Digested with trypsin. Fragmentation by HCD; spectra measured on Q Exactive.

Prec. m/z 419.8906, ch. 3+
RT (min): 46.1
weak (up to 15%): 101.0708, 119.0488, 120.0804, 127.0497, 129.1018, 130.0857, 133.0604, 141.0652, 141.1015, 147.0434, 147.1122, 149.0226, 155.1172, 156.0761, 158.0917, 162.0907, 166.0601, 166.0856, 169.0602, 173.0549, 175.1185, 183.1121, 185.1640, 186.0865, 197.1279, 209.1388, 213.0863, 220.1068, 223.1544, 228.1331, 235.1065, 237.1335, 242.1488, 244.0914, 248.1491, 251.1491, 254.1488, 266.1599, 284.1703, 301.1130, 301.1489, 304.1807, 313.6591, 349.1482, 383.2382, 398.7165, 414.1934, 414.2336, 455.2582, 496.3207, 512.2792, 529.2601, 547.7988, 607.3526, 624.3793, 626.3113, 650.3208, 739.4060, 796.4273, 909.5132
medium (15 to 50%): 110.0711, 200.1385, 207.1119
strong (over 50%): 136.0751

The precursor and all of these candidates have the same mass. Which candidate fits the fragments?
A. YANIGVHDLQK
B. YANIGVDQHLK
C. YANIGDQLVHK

(C)
b and y ions with a match: 10 for A, 10 for B and 14 for C.

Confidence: firm
Peak annotations: 147.1122 is y1+, 284.1703 is y2+, 383.2382 is y3+, 496.3207 is y4+, 624.3793 is y5+, 739.4060 is y6+, 796.4273 is y7+, 398.7165 is y7++, 909.5132 is y8+, 455.2582 is y8++, 512.2792 is y9++, 547.7988 is y10++, 235.1065 is b2+, 349.1482 is b3+, 129.1018 is y1-H2O+, 130.0857 is y1-NH3+, 266.1599 is y2-H2O+, 607.3526 is y5-NH3+, 304.1807 is y5-NH3++, 207.1119 is a2+, 158.0917 is internal AN-CO, 173.0549 is internal GD, 186.0865 is internal AN, 200.1385 is internal NI-CO, 209.1388 is internal VH-CO, 228.1331 is internal NI, 237.1335 is internal VH, 242.1488 is internal QL, 244.0914 is internal DQ, 301.1130 is internal GDQ, 414.1934 is internal IGDQ, 101.0708 is immonium Q, 110.0711 is immonium H, 136.0751 is immonium Y